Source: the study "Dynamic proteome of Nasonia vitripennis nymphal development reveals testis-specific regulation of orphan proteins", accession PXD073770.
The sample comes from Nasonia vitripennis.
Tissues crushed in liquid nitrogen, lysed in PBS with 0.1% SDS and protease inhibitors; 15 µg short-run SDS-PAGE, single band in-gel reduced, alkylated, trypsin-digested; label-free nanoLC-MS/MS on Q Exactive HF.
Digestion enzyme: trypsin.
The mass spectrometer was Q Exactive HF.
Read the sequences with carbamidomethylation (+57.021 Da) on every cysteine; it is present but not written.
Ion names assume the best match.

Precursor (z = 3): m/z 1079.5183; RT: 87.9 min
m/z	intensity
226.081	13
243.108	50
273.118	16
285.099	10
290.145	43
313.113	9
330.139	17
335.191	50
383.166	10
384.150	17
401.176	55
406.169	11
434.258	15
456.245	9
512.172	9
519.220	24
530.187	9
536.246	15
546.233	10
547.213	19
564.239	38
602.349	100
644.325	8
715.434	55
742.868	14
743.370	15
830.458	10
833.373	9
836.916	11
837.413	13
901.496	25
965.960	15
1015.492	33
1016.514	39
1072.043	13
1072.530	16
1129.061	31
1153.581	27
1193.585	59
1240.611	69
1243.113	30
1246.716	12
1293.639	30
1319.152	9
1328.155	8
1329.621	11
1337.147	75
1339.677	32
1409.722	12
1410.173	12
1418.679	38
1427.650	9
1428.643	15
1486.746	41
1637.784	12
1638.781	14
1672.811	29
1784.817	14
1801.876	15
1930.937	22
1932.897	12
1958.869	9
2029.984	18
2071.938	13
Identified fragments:
y3 +STK 335.191
y4 +V 434.258
y6 +PA 602.349
y7 +L 715.434
y8 +D 830.458
y9 +A 901.496
y10 +D 1016.514
y11 +H 1153.581
y12 +S 1240.611
y13 +V 1339.677
y14 +F 1486.746
y15 +W 1672.811
y15^2+ 836.916
y16 +E 1801.876
y17^2+ +E 965.960
y18 +V 2029.984
y18^2+ 1015.492
y19^2+ +I 1072.043
y20^2+ +N 1129.061
y21^2+ +E 1193.585
y22^2+ +V 1243.113
y23^2+ +T 1293.639
y24^2+ +S 1337.147
y25^2+ +Y 1418.679
b3 +ASN 273.118
b4 +Q 401.176
b5 +Y 564.239
y24-18^2+ 1328.155
y25-17^2+ 1410.173
b4-18 383.166
b4-17 384.150
b5-18 546.233
b5-17 547.213
b8-18 833.373
a5 536.246
int(NQ) 243.108
int(SNQ) 330.139
int(NQY) 406.169
int(VENI) 456.245
y15^2+ iso1 837.413
Rank 1: ASNQYSTVENIVEEWFVSHDADLPAVSTK [0.99]
Modified residues: none; Elemental formula: C143H214N36O50; Calculated monoisotopic mass: 3235.5310 Da; Error: +0.7 ppm; Intensity explained: 78%; Bond coverage: 23 of 28; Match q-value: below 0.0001; Residues whose order the peaks leave open: A1-N3, P24-A25, S27-K29